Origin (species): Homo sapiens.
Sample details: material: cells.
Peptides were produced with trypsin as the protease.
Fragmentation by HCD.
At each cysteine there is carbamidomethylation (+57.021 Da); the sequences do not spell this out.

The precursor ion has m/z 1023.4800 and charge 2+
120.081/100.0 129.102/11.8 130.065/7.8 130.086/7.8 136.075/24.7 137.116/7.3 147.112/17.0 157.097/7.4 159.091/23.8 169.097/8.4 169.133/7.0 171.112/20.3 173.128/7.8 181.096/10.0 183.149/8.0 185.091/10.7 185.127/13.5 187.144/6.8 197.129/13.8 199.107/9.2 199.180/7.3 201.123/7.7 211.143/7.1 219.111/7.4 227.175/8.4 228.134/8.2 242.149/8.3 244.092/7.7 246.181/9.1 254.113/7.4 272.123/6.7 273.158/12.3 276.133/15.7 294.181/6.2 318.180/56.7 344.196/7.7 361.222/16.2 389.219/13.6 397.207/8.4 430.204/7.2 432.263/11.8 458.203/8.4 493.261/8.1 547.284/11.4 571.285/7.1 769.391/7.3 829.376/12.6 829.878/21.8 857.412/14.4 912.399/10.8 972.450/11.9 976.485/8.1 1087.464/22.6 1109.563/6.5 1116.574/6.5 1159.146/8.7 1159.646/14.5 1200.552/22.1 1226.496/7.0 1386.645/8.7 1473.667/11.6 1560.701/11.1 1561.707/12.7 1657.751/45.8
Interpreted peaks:
* 120.081 = immonium F
* 129.102 = y1-H2O+
* 130.086 = y1-NH3+
* 136.075 = immonium Y
* 147.112 = y1+
* 157.097 = internal PS-CO
* 159.091 = immonium W
* 169.097 = internal AP
* 171.112 = b2+
* 185.091 = internal PS
* 219.111 = internal FA
* 246.181 = y2+
* 254.113 = internal PSS-H2O
* 272.123 = internal PSS
* 276.133 = internal GFA
* 318.180 = b3+
* 361.222 = a4+
* 389.219 = b4+
* 432.263 = y3+
* 458.203 = internal PSSW
* 547.284 = y4+
* 571.285 = internal PSSWI
* 829.376 = y13++
* 829.878 = y13++ M+1
* 857.412 = y6+
* 972.450 = y7+
* 1087.464 = y8+
* 1200.552 = y9+
* 1386.645 = y10+
* 1473.667 = y11+
* 1560.701 = y12+
* 1561.707 = y12+ M+1
* 1657.751 = y13+
Best candidate: IGFAPSSWIDDYFDWVK
Assignment confidence: 0.90
Close rivals: nothing close
PTMs: none
Elemental formula: C100H132N20O27
Calculated mass: 2044.9571 Da
Share of listed intensity explained: 69%
Bonds covered: 14 of 16
Organism: Homo sapiens
Neutral mass: 2044.945 Da
Order not shown by the fragments: I1-G2, Y12-F13